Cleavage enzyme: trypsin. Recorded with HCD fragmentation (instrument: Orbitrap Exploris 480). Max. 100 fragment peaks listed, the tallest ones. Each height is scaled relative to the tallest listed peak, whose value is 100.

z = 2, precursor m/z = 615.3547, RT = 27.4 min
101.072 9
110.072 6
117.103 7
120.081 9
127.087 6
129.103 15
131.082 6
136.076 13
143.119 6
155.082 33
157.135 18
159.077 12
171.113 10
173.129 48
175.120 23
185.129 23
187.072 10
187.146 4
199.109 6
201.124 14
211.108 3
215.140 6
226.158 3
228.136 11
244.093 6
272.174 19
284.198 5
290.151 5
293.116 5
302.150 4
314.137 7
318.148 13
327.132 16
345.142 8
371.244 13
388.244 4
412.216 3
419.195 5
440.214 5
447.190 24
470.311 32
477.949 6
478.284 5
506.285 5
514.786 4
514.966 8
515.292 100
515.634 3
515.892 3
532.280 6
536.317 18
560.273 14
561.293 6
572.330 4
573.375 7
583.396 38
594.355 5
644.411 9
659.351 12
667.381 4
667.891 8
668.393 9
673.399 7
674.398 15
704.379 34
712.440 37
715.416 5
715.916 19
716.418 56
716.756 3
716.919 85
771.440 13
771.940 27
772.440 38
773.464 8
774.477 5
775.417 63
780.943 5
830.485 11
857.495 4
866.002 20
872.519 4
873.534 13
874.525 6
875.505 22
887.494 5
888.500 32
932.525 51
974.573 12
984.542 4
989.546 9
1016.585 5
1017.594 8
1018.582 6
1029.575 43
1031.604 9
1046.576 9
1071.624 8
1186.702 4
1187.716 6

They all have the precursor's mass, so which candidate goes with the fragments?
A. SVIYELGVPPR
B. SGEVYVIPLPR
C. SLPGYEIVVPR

Pick C, SLPGYEIVVPR.

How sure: 99%
Peak identities: {"515.292": "y9++", "932.525": "y8", "173.129": "a2", "1029.575": "y9", "583.396": "y5", "712.440": "y6", "470.311": "y4", "447.190": "PGYE internal", "175.120": "y1", "875.505": "y7", "272.174": "y2", "201.124": "b2", "560.273": "PGYEI internal", "318.148": "PGY internal", "136.076": "imm(Y)", "371.244": "y3", "506.285": "y9-H2O++", "857.495": "y7-H2O"}